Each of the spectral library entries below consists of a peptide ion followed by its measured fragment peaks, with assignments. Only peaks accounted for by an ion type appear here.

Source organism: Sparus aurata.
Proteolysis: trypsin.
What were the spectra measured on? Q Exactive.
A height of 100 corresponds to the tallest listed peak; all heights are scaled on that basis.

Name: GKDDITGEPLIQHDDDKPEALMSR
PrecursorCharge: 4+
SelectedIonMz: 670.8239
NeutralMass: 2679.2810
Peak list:
(186.123, 35) b2+
(187.071, 11) GE internal
(197.127, 11) IT-H2O internal
(199.107, 14) EP-CO internal
(201.086, 15) EA internal
(201.122, 42) DI-CO internal
(203.065, 9) DD-CO internal
(211.143, 24) PL internal
(215.138, 16) IT internal
(227.101, 20) EP internal
(229.117, 15) DI internal
(231.060, 11) DD internal
(262.149, 45) y2+
(283.138, 11) b3-H2O+
(288.117, 12) TGE internal
(298.137, 13) PEA internal
(301.149, 25) b3+
(344.142, 16) DDI internal
(393.188, 16) y3+
(402.205, 44) y7++
(416.175, 32) b4+
(483.143, 12) HDDD internal
(501.265, 11) a5+
(506.274, 19) y4+
(529.258, 17) b5+
(577.309, 56) y5+
(622.310, 39) y16+++
(630.307, 12) b6+
(638.792, 15) y11++
(706.349, 24) y6+
(707.316, 44) y12++
(707.821, 46) y12++ isotope
(762.344, 22) y13-H2O++
(762.839, 46) y13-NH3++
(771.347, 13) y13++
(771.849, 16) y13++ isotope
(803.404, 100) y7+
(816.366, 39) b8+
(827.889, 25) y14++
(875.399, 10) b16++
(884.436, 16) y15++
(931.498, 24) y8+
(932.958, 67) y16++
(1025.993, 15) y18++
(1026.498, 42) b10+
(1046.536, 13) y9+
(1076.514, 24) y19++
(1161.553, 14) y10+
(1276.576, 18) y11+
(1413.633, 13) y12+
$$$$
Confidence in the match: fairly high

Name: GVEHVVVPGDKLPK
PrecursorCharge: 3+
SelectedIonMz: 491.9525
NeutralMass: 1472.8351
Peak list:
(102.055, 15) imm E
(110.071, 26) imm H
(129.102, 100) a2+
(130.086, 20) y1-NH3+
(147.112, 31) y1+
(157.097, 12) b2+
(226.154, 12) y2-H2O+
(244.164, 64) y2+
(270.107, 8) PGD internal
(357.247, 7) y3+
(366.175, 8) VEH internal
(377.725, 35) y7++
(398.201, 20) PGDK internal
(414.233, 8) GDKL internal
(423.196, 11) b4+
(494.272, 13) a5+
(511.285, 28) PGDKL internal
(522.265, 36) b5+
(593.339, 10) a6+
(621.332, 53) b6+
(657.393, 22) y6+
(720.402, 10) b7+
(754.442, 32) y7+
$$$$
Confidence in the match: high

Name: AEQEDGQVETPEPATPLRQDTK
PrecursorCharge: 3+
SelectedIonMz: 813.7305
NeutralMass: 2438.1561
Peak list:
(173.091, 67) a2+
(201.086, 57) b2+
(230.148, 10) y2-H2O+
(248.159, 88) y2+
(285.155, 12) GQV internal
(301.113, 25) DGQ internal
(329.143, 37) b3+
(458.186, 25) b4+
(496.236, 16) PEPAT internal
(554.806, 14) y10-H2O++
(563.811, 68) y10++
(676.859, 82) y12++
(727.383, 40) y13++
(758.293, 19) b7+
(791.903, 32) y14++
(841.436, 61) y15++
(857.477, 53) y7+
(933.973, 55) y17++
(958.529, 21) y8+
(991.489, 37) y18++
(1029.563, 12) y9+
(1056.012, 15) y19++
(1056.508, 25) y19++ isotope
(1111.527, 17) y20-NH3++
(1126.615, 100) y10+
(1255.650, 16) y11+
(1352.707, 75) y12+
(1453.749, 19) y13+
$$$$
Confidence in the match: fairly high